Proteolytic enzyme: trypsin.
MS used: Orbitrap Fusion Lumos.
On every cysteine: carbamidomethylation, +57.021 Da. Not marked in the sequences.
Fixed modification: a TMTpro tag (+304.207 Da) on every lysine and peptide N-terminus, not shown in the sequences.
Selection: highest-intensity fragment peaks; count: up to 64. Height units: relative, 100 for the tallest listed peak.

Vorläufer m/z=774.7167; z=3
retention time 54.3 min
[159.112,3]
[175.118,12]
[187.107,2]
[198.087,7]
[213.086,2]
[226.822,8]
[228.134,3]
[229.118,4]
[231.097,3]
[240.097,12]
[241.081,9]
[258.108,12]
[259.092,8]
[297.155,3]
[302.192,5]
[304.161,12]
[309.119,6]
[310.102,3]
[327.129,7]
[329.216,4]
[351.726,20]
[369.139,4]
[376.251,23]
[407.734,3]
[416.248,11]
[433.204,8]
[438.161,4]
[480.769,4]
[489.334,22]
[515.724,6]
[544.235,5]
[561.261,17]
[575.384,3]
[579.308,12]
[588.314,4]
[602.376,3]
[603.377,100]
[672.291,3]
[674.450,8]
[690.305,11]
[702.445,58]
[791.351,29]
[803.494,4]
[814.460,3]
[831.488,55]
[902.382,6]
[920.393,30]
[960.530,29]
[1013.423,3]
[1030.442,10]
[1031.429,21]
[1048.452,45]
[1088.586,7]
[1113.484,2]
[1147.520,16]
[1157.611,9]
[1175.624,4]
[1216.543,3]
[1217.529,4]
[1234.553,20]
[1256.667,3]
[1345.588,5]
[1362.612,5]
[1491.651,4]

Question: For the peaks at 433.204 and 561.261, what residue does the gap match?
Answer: Gap 128.057: glutamine (Q), residue mass 128.059.

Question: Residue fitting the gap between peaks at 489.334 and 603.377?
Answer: Gap: 114.043 | Match: asparagine (N) | Residue mass: 114.043

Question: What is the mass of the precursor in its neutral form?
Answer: The neutral mass is 2321.128 Da, from (m/z − 1.00728) × 3.

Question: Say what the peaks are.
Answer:
- 175.118: y1 +R
- 304.161: y2 +E
- 433.204: y3 +E
- 561.261: y4 +Q
- 690.305: y5 +E
- 791.351: y6 +T
- 920.393: y7 +E
- 1048.452: y8 +Q
- 1147.520: y9 +V
- 1234.553: y10 +S
- 1362.612: y11 +Q
- 1491.651: y12 +E
- 376.251: b1 +A
- 489.334: b2 +L
- 603.377: b3 +N
- 702.445: b4 +V
- 831.488: b5 +E
- 960.530: b6 +E
- 1088.586: b7 +Q
- 1175.624: b8 +S
- 544.235: y4-17
- 672.291: y5-18
- 902.382: y7-18
- 1030.442: y8-18
- 1031.429: y8-17
- 515.724: y8-18(2+)
- 1216.543: y10-18
- 1217.529: y10-17
- 1345.588: y11-17
- 814.460: b5-17
- 1157.611: b8-18
- 1256.667: b9-18
- 575.384: a3
- 674.450: a4
- 803.494: a5
- 159.112: internal SV-28
- 187.107: internal SV
- 213.086: internal ET-18
- 228.134: internal LN
- 229.118: internal VE
- 231.097: internal ET
- 240.097: internal EQ-18
- 241.081: internal EE-18
- 258.108: internal EQ
- 259.092: internal EE

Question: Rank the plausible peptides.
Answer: {"ALNVEEQSVQETEQEER": "99%"}

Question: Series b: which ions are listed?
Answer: b1, b2, b3, b4, b5, b6, b7 and b8.